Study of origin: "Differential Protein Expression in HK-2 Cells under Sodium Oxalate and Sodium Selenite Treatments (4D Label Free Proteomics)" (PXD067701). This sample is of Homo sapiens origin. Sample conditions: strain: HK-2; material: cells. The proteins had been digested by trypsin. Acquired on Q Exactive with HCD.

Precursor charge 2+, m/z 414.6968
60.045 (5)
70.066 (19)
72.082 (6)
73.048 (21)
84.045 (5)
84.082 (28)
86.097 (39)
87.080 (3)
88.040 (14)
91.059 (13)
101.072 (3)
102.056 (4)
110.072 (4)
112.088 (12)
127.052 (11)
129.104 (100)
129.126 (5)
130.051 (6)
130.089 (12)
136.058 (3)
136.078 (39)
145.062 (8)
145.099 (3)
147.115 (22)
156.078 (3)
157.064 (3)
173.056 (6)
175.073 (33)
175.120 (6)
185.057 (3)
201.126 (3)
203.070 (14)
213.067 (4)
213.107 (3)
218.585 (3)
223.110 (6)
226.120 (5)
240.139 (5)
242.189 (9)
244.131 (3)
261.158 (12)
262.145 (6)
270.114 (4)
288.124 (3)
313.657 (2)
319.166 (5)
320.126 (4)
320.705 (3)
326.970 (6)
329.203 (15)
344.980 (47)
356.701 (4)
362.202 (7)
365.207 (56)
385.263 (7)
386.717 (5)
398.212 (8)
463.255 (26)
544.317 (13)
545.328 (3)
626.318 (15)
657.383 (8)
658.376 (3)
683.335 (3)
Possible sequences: {"DSYTTNK": 0.98}
Matched intensity: 44% | Bonds covered: 5 of 6 | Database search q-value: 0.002 | Measured neutral mass: 827.379 Da | Cleavage: one end was not made by the enzyme
Fragment assignments: 60.045 (S immonium); 84.082 (K-NH3 immonium); 88.040 (a1); 129.104 (y1-H2O); 130.089 (y1-NH3); 136.078 (Y immonium); 147.115 (y1); 175.073 (a2); 185.057 (b2-H2O); 203.070 (b2); 244.131 (y2-NH3); 261.158 (y2); 313.657 (y5^2+); 362.202 (y3); 463.255 (y4); 626.318 (y5)